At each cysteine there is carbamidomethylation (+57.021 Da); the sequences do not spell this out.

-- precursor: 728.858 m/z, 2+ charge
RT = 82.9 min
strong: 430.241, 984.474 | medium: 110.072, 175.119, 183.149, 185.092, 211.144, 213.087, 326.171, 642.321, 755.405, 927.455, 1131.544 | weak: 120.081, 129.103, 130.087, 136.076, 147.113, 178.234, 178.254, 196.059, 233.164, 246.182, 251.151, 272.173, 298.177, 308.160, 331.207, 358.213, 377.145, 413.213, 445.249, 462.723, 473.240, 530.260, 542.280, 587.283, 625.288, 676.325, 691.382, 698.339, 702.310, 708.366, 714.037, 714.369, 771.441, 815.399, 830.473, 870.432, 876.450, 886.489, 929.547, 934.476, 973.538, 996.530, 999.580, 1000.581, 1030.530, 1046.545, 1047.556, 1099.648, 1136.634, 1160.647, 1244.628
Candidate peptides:
- DPLFGGDLPDPSAR (99%)
Mods: none
Theoretical neutral mass: 1455.6994 Da
Share of listed intensity explained: 77%
Bonds covered: 9 of 13
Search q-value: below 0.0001
Measured neutral mass: 1455.701 Da
Residues whose order the peaks leave open: D1-P2, P9-D10, P11-A13
Ions assigned: 120.08 imm F | 175.12 y1 | 183.15 PL-CO internal | 185.09 a2 | 211.14 PL internal | 213.09 b2 | 298.18 a3 | 308.16 b3-H2O | 326.17 b3 | 358.21 PLF internal | 377.15 FGGD internal | 413.21 y4-NH3 | 430.24 y4 | 473.24 b4 | 530.26 b5 | 587.28 b6 | 625.29 y6-NH3 | 642.32 y6 | 702.31 b7 | 755.41 y7 | 815.40 b8 | 870.43 y8 | 927.46 y9 | 984.47 y10 | 1131.54 y11 | 1244.63 y12
Probable co-eluting peptide: ESAAVAVESGLIVGR/2 at m/z 729.40, with 331.21 y3 | 830.47 y8 | 929.55 y9 | 1000.58 y10 | 1099.65 y11

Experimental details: The sample comes from Moorella thermoacetica ATCC 39073. The sample: strain: ATCC 39073. Digestion protease: trypsin. Instrument used: Orbitrap Fusion Lumos. Fragmentation used: HCD.